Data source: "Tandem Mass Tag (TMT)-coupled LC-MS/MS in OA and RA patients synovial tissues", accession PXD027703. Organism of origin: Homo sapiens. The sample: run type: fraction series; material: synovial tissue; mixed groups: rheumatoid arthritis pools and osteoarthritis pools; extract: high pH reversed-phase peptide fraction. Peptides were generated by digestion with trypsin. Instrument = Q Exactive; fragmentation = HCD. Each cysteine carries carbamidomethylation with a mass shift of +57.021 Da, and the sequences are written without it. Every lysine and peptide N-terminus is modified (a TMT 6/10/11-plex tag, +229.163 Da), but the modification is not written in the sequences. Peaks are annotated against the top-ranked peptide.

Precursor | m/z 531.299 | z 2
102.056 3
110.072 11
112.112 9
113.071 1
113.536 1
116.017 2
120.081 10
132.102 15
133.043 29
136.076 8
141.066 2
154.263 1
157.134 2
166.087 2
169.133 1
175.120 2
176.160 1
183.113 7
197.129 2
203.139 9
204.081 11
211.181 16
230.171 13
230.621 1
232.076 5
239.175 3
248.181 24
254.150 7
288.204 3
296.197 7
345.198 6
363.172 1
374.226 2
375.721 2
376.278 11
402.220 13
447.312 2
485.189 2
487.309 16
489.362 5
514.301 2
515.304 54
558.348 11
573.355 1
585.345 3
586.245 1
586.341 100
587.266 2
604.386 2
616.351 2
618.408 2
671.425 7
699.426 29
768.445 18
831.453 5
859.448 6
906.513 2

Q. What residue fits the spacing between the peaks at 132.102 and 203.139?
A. The gap comes to 71.037. The residue that fits is alanine (A), residue mass 71.037.

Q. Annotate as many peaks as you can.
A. 132.102: y1, 203.139: y2, 363.172: y3, 345.198: b1, 402.220: b2, 515.304: b3, 586.341: b4, 699.426: b5, 374.226: a2, 487.309: a3, 558.348: a4, 204.081: CA-CO internal, 232.076: CA internal, 133.043: immonium C(cam), 230.171: cleaved tag

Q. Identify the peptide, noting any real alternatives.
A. DGLALCAL (confidence 99%)

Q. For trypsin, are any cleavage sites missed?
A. None were missed.

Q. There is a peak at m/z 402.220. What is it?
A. The peak at m/z 402.220 belongs to b2, i.e. the first 2 residues (DG), charge 1+.